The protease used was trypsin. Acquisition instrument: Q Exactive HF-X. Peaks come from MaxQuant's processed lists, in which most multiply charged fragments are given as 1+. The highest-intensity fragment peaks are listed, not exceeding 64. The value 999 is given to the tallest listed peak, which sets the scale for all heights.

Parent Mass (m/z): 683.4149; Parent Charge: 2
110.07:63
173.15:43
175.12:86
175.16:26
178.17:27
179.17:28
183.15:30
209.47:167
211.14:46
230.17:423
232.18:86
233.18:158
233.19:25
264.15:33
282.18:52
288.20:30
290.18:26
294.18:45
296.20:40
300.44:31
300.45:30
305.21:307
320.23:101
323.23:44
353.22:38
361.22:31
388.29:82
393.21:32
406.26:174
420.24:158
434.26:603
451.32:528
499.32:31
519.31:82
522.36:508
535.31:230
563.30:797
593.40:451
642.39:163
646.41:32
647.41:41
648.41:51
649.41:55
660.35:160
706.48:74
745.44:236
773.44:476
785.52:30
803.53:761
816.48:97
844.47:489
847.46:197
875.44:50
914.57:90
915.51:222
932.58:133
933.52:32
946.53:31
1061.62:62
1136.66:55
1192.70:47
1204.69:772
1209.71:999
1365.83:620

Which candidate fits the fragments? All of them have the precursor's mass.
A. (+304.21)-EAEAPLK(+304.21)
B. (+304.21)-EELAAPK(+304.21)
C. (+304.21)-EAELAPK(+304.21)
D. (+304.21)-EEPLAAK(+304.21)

Answer D: (+304.21)-EEPLAAK(+304.21). In terms of matched b and y ions, the counts are 4 for A, 6 for B, 4 for C and 12 for D.

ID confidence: firm, 99%
Matched peaks:
- 183.15: int PL-CO
- 211.14: int PL
- 282.18: int PLA
- 305.21: whole tag
- 353.22: int PLAA
- 406.26: a1
- 434.26: b1
- 451.32: y1
- 522.36: y2
- 535.31: a2
- 563.30: b2
- 593.40: y3
- 660.35: b3
- 706.48: y4
- 745.44: a4
- 773.44: b4
- 803.53: y5
- 816.48: a5
- 844.47: b5
- 914.57: y6-H2O
- 915.51: b6
- 932.58: y6
- 1365.83: prec